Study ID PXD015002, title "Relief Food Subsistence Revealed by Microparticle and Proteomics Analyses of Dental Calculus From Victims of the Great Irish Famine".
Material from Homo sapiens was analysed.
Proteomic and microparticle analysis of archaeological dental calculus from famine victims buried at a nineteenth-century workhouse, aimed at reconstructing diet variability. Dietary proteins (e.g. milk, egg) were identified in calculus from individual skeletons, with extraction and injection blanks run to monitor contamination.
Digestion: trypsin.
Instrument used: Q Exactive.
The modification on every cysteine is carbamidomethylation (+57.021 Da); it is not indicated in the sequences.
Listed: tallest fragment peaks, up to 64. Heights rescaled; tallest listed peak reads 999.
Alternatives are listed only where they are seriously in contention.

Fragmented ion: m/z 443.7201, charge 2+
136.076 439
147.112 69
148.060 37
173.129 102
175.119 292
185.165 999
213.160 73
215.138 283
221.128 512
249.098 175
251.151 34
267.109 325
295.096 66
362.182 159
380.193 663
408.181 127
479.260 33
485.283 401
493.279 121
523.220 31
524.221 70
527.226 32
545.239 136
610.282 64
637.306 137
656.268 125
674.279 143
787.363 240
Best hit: VIEHIM[Oxidation]E, almost certain
PTMs: oxidation on M6
Chemical formula: C38H63N9O13S
Calculated monoisotopic mass: 885.4266 Da
Backbone bonds with an ion: 6 of 6
Source protein: Protein S100-A9 (S100A9, P06702)
Neutral mass: 885.426 Da
Order taken from the database: none
Annotated peaks:
a2	185.165
IEH internal	380.193
y6	787.363
IEH-H2O internal	362.182
y5	674.279
y4	545.239
y3	408.181
y5-H2O	656.268
IEHI internal	493.279
b2	213.160
y2	295.096
y5-CH4SO	610.282
y1	148.060
b4	479.260
y4-H2O	527.226